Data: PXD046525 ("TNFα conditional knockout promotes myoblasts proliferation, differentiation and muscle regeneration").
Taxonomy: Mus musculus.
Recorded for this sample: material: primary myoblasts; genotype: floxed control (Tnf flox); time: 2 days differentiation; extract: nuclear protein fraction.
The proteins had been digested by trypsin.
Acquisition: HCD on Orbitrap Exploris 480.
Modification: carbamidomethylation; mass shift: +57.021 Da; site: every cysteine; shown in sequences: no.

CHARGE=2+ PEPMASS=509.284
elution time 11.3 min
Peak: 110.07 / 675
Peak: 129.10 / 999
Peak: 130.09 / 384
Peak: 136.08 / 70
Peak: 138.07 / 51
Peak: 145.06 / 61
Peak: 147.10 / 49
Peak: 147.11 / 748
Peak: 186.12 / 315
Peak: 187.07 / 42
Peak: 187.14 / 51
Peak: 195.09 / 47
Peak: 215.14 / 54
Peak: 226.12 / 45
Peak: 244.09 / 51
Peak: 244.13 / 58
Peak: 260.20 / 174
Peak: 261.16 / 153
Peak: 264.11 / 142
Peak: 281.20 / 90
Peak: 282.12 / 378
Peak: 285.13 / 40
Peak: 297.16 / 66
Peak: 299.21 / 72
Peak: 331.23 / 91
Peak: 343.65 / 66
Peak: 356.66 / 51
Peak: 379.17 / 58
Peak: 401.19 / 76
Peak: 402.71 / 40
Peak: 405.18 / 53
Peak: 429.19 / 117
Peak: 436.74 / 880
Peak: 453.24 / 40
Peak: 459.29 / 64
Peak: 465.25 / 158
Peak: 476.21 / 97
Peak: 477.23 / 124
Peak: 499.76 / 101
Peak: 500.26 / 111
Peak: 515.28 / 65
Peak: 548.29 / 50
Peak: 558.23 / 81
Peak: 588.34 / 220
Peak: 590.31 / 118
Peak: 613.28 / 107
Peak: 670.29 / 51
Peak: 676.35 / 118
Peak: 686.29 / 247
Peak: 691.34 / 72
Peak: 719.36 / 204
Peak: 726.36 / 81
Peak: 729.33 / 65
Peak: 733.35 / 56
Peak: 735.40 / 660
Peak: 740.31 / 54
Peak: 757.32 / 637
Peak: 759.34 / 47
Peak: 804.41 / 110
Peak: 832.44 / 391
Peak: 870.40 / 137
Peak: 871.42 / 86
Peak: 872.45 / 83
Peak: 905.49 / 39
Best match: GKLEITDNK
Confidence in the match: 99%
Modifications: none | Chemical formula: C43H76N12O16 | Cleavages seen: 6 of 8 | Observed mass: 1016.553 Da | Order not fixed by the main ion series: G1-K2, T6-D7
Fragment assignments:
y(1)-H2O 129.10
y(1)-NH3 130.09
y(1) 147.11
b(2) 186.12
y(2)-NH3 244.13
y(2) 261.16
b(3)-H2O 281.20
b(3) 299.21
y(4) 477.23
y(5) 590.31
y(6) 719.36
y(7) 832.44